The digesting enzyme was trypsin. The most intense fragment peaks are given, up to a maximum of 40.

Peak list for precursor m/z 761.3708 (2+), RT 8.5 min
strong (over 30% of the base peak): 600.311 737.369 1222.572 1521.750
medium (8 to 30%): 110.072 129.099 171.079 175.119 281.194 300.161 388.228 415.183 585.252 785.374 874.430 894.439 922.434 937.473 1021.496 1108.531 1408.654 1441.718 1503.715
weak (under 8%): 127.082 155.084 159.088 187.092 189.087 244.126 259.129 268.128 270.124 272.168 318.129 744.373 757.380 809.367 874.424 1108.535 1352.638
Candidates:
1) LWNSFHHPDNVR (high)
Formula: C69H96N22O18; Error: -0.2 ppm; Share of listed intensity explained: 47%; Observed mass: 1520.727 Da; Residues whose order the peaks leave open: P8-D9, N10-V11
Fragment matches: 175.119 y1+; 388.228 y3+; 600.311 y5+; 737.369 y6+; 874.430 y7+; 1021.496 y8+; 1108.531 y9+; 1222.572 y10+; 1408.654 y11+; 785.374 b6+; 922.434 b7+; 757.380 a6+; 894.439 a7+; 110.072 Imm-H